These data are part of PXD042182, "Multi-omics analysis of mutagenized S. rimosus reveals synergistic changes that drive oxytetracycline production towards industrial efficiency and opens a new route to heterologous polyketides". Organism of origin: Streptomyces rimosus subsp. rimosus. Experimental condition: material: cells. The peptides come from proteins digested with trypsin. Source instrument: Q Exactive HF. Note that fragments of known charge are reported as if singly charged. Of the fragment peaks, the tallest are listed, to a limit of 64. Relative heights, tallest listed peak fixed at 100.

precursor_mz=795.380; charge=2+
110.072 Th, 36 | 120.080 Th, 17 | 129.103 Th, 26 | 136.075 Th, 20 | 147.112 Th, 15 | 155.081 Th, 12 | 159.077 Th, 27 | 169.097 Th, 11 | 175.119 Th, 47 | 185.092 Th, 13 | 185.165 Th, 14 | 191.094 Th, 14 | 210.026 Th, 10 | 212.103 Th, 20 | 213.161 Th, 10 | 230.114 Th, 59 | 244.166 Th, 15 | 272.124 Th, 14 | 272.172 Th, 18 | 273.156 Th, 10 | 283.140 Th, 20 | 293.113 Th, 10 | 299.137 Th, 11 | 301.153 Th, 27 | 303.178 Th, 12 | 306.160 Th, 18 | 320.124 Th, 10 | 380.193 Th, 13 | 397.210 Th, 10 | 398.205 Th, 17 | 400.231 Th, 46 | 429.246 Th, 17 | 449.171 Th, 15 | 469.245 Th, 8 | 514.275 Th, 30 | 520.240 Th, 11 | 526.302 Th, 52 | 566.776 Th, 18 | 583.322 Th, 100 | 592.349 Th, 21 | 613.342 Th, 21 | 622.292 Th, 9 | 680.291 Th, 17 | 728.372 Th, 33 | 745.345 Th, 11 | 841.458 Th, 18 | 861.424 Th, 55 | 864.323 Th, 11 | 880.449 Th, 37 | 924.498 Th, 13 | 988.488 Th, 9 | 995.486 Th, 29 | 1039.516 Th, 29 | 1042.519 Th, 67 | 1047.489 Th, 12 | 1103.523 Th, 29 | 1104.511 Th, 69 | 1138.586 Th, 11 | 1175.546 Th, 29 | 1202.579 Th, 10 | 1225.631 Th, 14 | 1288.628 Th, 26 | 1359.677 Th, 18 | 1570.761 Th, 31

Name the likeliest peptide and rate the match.
TGAASVDM[Oxidation]LDVNPQR
Probability correct: 99%

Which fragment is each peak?
159.077 [b2], 175.119 [y1], 212.103 [b3-H2O], 230.114 [b3], 273.156 [a4], 283.140 [b4-H2O], 301.153 [b4], 303.178 [y2], 400.231 [y3], 449.171 [int SVDM[Oxidation]], 469.245 [b6-H2O], 514.275 [y4], 613.342 [y5], 728.372 [y6], 841.458 [y7], 924.498 [y8-CH4SO], 988.488 [y8], 1039.516 [y9-CH4SO], 1103.523 [y9], 1138.586 [y10-CH4SO], 1202.579 [y10]

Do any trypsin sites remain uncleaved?
Count: 0.

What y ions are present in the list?
y1, y2, y3, y4, y5, y6, y7, y8, y9 and y10.